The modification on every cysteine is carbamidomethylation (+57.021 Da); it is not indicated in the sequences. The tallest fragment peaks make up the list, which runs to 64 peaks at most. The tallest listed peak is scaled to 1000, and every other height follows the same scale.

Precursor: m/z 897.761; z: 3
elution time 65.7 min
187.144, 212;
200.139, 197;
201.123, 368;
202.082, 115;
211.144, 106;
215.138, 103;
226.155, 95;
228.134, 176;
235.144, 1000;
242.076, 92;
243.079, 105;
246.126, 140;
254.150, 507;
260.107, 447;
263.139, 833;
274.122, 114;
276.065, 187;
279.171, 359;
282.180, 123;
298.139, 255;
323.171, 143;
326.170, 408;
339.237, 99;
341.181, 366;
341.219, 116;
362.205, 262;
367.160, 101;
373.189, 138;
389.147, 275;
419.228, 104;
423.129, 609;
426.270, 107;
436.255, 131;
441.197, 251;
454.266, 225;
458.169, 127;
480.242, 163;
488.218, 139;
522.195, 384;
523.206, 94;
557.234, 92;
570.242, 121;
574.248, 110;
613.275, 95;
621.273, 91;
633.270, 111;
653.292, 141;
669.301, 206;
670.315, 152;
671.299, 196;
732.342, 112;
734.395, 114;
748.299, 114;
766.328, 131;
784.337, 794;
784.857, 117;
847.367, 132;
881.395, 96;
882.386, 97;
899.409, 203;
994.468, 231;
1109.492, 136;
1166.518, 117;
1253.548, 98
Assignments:
| m/z | ion |
|---|---|
| 235.144 | a2 |
| 263.139 | b2 |
| 279.171 | y2 |
| 326.170 | int. DPL |
| 362.205 | b3 |
| 373.189 | int. CLV |
| 389.147 | int. IDC |
| 419.228 | y4-H2O |
| 423.129 | int. CFD |
| 441.197 | int. DPLD |
| 488.218 | int. DCLV |
| 669.301 | b5 |
| 766.328 | b6-H2O |
| 784.337 | b6 |
| 881.395 | b7 |
| 994.468 | b8 |
| 1109.492 | b9 |
| 1166.518 | b10 |
| 1253.548 | b11 |
Sequence: YVVCFDPLDGSSNIDCLVSIGTIF (90%)
Share of listed intensity explained: 46%; Backbone bonds with an ion: 10 of 23; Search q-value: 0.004; Neutral mass: 2690.261 Da

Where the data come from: Sample conditions: genotype: wild type. Digestion: trypsin. Fragmented by HCD.